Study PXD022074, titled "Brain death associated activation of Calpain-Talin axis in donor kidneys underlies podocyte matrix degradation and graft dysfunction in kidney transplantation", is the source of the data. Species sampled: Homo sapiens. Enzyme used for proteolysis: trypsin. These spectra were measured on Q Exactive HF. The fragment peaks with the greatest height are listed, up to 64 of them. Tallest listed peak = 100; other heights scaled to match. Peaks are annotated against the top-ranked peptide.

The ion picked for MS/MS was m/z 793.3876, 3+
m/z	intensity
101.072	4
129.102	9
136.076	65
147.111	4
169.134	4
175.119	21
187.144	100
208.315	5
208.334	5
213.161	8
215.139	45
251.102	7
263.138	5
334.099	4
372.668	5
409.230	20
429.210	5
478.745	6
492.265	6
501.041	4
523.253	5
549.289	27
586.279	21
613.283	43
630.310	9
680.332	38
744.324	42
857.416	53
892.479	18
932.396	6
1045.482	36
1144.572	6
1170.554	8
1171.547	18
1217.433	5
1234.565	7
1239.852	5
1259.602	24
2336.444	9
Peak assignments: 175.119 [y1+], 409.230 [y3+], 613.283 [y5+], 744.324 [y6+], 372.668 [y6++], 857.416 [y7+], 429.210 [y7++], 478.745 [y8++], 1234.565 [y10+], 215.139 [b2+], 523.253 [b10++], 1144.572 [b11+], 1259.602 [b12+], 630.310 [b12++], 492.265 [y4-CH4SO+], 549.289 [y5-CH4SO+], 680.332 [y6-CH4SO+], 892.479 [y8-CH4SO+], 187.144 [a2+], 213.161 [int(VI)], 263.138 [int(YV)], 136.076 [immonium Y]
Candidate: TIIDKSSENGVDYVIMGM(+15.99)PHR
Reliability: 0.98
Also possible: none found
Formula: C101H164N28O34S2 | Calculated monoisotopic mass: 2377.1406 Da | Protein: 2-oxoglutarate dehydrogenase complex component E1 (OGDH, Q02218) | Residues: 292-312 | Organism: Homo sapiens